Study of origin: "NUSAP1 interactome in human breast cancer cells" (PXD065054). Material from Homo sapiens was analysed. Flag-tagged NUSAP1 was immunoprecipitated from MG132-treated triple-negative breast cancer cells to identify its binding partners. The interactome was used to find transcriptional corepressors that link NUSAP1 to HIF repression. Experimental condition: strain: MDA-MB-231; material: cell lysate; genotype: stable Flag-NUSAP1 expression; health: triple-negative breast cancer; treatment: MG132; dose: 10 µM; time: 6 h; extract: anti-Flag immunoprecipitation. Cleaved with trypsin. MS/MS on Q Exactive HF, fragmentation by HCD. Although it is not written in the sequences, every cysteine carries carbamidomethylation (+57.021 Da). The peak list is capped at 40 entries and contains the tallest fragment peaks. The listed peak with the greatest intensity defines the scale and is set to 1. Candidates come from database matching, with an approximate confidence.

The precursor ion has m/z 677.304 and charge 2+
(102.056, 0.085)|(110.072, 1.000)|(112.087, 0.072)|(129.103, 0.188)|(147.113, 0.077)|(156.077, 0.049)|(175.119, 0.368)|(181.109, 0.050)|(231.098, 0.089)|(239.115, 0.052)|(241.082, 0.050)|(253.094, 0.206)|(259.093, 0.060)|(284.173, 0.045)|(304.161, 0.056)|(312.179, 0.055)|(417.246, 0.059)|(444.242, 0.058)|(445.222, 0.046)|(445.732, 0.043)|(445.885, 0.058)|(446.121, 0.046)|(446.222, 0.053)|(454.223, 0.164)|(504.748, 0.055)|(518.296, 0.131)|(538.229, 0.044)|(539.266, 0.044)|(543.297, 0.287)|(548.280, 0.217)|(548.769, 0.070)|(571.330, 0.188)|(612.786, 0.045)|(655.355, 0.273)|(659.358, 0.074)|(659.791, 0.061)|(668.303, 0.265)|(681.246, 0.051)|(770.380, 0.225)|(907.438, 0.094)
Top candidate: EESTHDHTIER, near certain, 99%
Modifications: none
Explained intensity: 68%
Bond coverage: 10 of 10
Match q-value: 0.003
Protein: RNA-binding protein 6 (RBM6, P78332)
Residues whose order the peaks leave open: none
Peak assignments:
  102.056 a1
  110.072 immonium H
  112.087 immonium R-NH3
  175.119 y1
  231.098 a2
  239.115 TH internal
  241.082 b2-H2O
  253.094 HD internal
  259.093 b2
  304.161 y2
  417.246 y3
  445.222 y7-H2O 2+
  454.223 y7 2+
  504.748 y8 2+
  518.296 y4
  539.266 y9-H2O 2+
  612.786 y10 2+
  655.355 y5
  668.303 prec-H2O 2+
  681.246 b6-H2O
  770.380 y6
  907.438 y7